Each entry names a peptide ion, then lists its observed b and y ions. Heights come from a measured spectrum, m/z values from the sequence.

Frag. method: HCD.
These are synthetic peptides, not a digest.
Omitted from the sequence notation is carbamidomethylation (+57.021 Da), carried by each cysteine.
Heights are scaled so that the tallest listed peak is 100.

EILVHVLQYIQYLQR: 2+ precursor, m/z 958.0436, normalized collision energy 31
'175.119' '8' (y1)
'243.134' '26' (b2)
'303.178' '7' (y2)
'356.218' '34' (b3)
'455.286' '7' (b4)
'579.325' '6' (y4)
'592.345' '36' (b5)
'691.414' '32' (b6)
'707.383' '7' (y5)
'730.904' '56' (y11 2+)
'804.498' '8' (b7)
'820.468' '8' (y6)
'893.522' '5' (y14 2+)
'983.531' '23' (y7)
'1095.620' '6' (b9)
'1111.589' '36' (y8)
'1224.674' '100' (y9)
'1323.742' '54' (y10)
'1460.801' '43' (y11)

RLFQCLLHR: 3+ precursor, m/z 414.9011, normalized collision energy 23
'156.593' '5' (y2 2+)
'175.119' '12' (y1)
'209.134' '1' (b3 2+)
'213.135' '8' (y3 2+)
'269.677' '6' (y4 2+)
'270.192' '7' (b2)
'273.163' '13' (b4 2+)
'312.178' '40' (y2)
'349.692' '9' (y5 2+)
'353.179' '21' (b5 2+)
'409.721' '6' (b6 2+)
'413.721' '2' (y6 2+)
'417.261' '23' (b3)
'425.262' '100' (y3)
'466.263' '1' (b7 2+)
'487.255' '2' (y7 2+)
'534.792' '4' (b8 2+)
'538.346' '34' (y4)
'543.797' '5' (y8 2+)
'545.319' '39' (b4)
'698.377' '20' (y5)
'705.350' '36' (b5)
'818.434' '13' (b6)
'826.435' '1' (y6)
'931.518' '5' (b7)

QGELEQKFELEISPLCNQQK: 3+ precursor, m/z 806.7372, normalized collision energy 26
'147.113' '5' (y1)
'186.087' '2' (b2)
'315.130' '8' (b3)
'403.230' '1' (y3)
'428.214' '2' (b4)
'444.224' '41' (y7 2+)
'487.740' '27' (y8 2+)
'517.273' '6' (y4)
'544.282' '5' (y9 2+)
'545.264' '6' (b9 2+)
'557.257' '5' (b5)
'601.806' '7' (b10 2+)
'666.328' '26' (b11 2+)
'677.304' '16' (y5)
'685.315' '7' (b6)
'722.870' '9' (b12 2+)
'766.386' '7' (b13 2+)
'790.388' '8' (y6)
'813.410' '2' (b7)
'814.912' '2' (b14 2+)
'867.448' '4' (y14 2+)
'887.440' '100' (y7)
'931.477' '2' (y15 2+)
'974.472' '66' (y8)
'1052.541' '6' (y17 2+)
'1087.556' '23' (y9)
'1089.521' '5' (b9)
'1117.062' '2' (y18 2+)
'1145.573' '5' (y19 2+)
'1202.605' '2' (b10)
'1216.599' '9' (y10)
'1329.683' '4' (y11)
'1331.648' '10' (b11)
'1531.764' '2' (b13)

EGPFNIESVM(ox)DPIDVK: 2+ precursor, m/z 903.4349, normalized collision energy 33
'147.113' '26' (y1)
'187.071' '5' (b2)
'246.181' '36' (y2)
'284.124' '9' (b3)
'361.208' '28' (y3)
'431.193' '4' (b4)
'474.292' '2' (y4)
'545.235' '6' (b5)
'571.345' '100' (y5)
'631.321' '3' (y11 2+)
'658.320' '4' (b6)
'686.372' '10' (y6)
'787.362' '2' (b7)
'810.403' '1' (y14 2+)
'833.407' '6' (y7)
'874.394' '3' (b8)
'932.476' '3' (y8)
'1019.508' '10' (y9)
'1148.550' '10' (y10)
'1261.634' '3' (y11)

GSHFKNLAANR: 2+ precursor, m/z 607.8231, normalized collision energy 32
'175.119' '24' (y1)
'282.120' '89' (b3)
'289.162' '6' (y2)
'360.199' '12' (y3)
'431.236' '24' (y4)
'467.267' '9' (y8 2+)
'535.796' '80' (y9 2+)
'544.320' '19' (y5)
'557.283' '9' (b5)
'579.312' '31' (y10 2+)
'658.363' '74' (y6)
'671.326' '3' (b6)
'784.410' '6' (b7)
'786.458' '100' (y7)
'926.484' '4' (b9)
'933.526' '95' (y8)

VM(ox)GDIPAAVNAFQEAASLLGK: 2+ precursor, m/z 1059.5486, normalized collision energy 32
'147.113' '14' (y1)
'204.134' '45' (y2)
'247.111' '18' (b2)
'317.218' '34' (y3)
'419.159' '42' (b4)
'430.302' '14' (y4)
'517.334' '34' (y5)
'532.244' '74' (b5)
'588.372' '25' (y6)
'659.409' '30' (y7)
'700.333' '13' (b7)
'771.371' '42' (b8)
'788.451' '25' (y8)
'793.930' '21' (y16 2+)
'870.439' '30' (b9)
'916.510' '16' (y9)
'1063.578' '44' (y10)
'1134.615' '33' (y11)
'1248.658' '67' (y12)
'1347.727' '48' (y13)
'1418.764' '40' (y14)
'1586.854' '100' (y16)

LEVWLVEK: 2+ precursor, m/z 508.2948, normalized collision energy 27
'147.113' '6' (y1)
'243.134' '88' (b2)
'276.155' '12' (y2)
'337.697' '1' (y5 2+)
'342.202' '11' (b3)
'375.224' '17' (y3)
'387.231' '8' (y6 2+)
'488.308' '22' (y4)
'528.282' '9' (b4)
'641.366' '3' (b5)
'674.387' '52' (y5)
'740.434' '1' (b6)
'773.456' '100' (y6)
'869.477' '1' (b7)
'902.498' '25' (y7)

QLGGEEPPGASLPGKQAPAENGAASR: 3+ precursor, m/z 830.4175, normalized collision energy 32
'175.119' '10' (y1)
'242.150' '12' (b2)
'299.171' '3' (b3)
'436.715' '9' (y9 2+)
'461.247' '7' (y5)
'485.235' '2' (b5)
'575.290' '10' (y6)
'614.278' '5' (b6)
'677.347' '29' (y14 2+)
'704.332' '5' (y7)
'711.331' '3' (b7)
'733.889' '4' (y15 2+)
'775.369' '6' (y8)
'777.405' '3' (y16 2+)
'809.415' '2' (b17 2+)
'841.434' '5' (y18 2+)
'872.422' '62' (y9)
'889.961' '20' (y19 2+)
'936.442' '3' (b10)
'938.487' '100' (y20 2+)
'943.459' '25' (y10)
'1003.008' '3' (y21 2+)
'1067.530' '4' (y22 2+)
'1071.518' '19' (y11)
'1124.551' '13' (y24 2+)
'1136.558' '3' (b12)
'1199.613' '4' (y12)
'1256.634' '4' (y13)
'1353.687' '41' (y14)
'1553.803' '3' (y16)

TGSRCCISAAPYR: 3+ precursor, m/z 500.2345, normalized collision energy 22
'159.076' '8' (b2)
'175.119' '1' (y1)
'218.121' '8' (y3 2+)
'246.108' '1' (b3)
'253.640' '5' (y4 2+)
'281.624' '1' (b5 2+)
'289.158' '1' (y5 2+)
'332.674' '8' (y6 2+)
'338.182' '1' (y2)
'361.639' '21' (b6 2+)
'389.216' '1' (y7 2+)
'402.210' '1' (b4)
'418.181' '30' (b7 2+)
'435.235' '52' (y3)
'461.697' '26' (b8 2+)
'469.232' '1' (y8 2+)
'497.216' '15' (b9 2+)
'506.272' '38' (y4)
'532.734' '10' (b10 2+)
'549.247' '1' (y9 2+)
'562.240' '2' (b5)
'577.309' '47' (y5)
'627.298' '2' (y10 2+)
'664.341' '100' (y6)
'670.814' '15' (y11 2+)
'699.324' '13' (y12 2+)
'722.271' '17' (b6)
'777.425' '4' (y7)
'835.355' '11' (b7)
'922.387' '2' (b8)
'993.424' '3' (b9)
'1064.461' '2' (b10)

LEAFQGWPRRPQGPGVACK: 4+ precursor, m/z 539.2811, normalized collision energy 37
'147.113' '72' (y1)
'243.134' '50' (b2)
'307.143' '50' (y2)
'378.181' '18' (y3)
'565.295' '9' (y15 3+)
'614.318' '28' (y16 3+)
'637.997' '100' (y17 3+)
'681.011' '45' (y18 3+)
'688.345' '10' (y7)
'754.899' '18' (y13 2+)
'762.397' '8' (b13 2+)
'783.410' '31' (y14 2+)
'839.434' '16' (b15 2+)
'847.439' '24' (y15 2+)
'913.456' '8' (y9)
'920.973' '10' (y16 2+)

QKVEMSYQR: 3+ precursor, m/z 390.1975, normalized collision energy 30
'175.119' '33' (y1)
'233.624' '4' (y3 2+)
'257.161' '1' (b2)
'303.178' '56' (y2)
'356.229' '4' (b3)
'466.241' '67' (y3)
'485.272' '6' (b4)
'520.763' '2' (y8 2+)
'553.273' '100' (y4)
'684.313' '20' (y5)
'813.356' '16' (y6)
'912.424' '7' (y7)